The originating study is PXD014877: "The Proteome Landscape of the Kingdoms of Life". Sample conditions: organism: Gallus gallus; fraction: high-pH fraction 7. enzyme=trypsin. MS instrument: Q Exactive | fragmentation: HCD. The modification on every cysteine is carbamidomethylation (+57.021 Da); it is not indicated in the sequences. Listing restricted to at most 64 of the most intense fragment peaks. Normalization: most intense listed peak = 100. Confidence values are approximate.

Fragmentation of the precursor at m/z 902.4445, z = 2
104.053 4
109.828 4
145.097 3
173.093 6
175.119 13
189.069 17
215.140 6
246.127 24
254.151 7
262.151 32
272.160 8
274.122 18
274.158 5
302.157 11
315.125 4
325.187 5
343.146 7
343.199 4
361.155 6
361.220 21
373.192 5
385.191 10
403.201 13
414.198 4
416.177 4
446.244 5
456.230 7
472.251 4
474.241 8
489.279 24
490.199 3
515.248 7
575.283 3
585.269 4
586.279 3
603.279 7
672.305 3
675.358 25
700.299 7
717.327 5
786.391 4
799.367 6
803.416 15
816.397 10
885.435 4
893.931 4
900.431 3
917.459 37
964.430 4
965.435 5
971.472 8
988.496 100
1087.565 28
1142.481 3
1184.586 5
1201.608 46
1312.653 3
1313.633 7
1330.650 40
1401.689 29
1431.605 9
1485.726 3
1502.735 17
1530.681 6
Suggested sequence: MGITAENVANQWQVSR (prob. 0.99)
Calculated monoisotopic mass: 1802.8734 Da | Precursor error: +0.6 ppm | Matched intensity: 83% | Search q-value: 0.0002 | Measured neutral mass: 1802.874 Da | Cleavage: one end was not made by the enzyme
Labelled peaks:
104.053,imm. M
145.097,TA-CO internal
173.093,TA internal
175.119,y1
189.069,b2
215.140,IT internal
254.151,GIT-H2O internal
262.151,y2
272.160,GIT internal
274.158,a3
302.157,b3
343.199,GITA internal
361.220,y3
385.191,b4-H2O
403.201,b4
414.198,AENV internal
416.177,TAEN internal
446.244,a5
456.230,b5-H2O
472.251,y4-NH3
474.241,b5
489.279,y4
575.283,a6
585.269,b6-H2O
603.279,b6
675.358,y5
700.299,b7-NH3
717.327,b7
786.391,y6-NH3
799.367,b8-NH3
803.416,y6
816.397,b8
893.931,prec-NH3++
900.431,y7-NH3
917.459,y7
971.472,y8-NH3
988.496,y8
1087.565,y9
1184.586,y10-NH3
1201.608,y10
1312.653,y11-H2O
1313.633,y11-NH3
1330.650,y11
1401.689,y12
1502.735,y13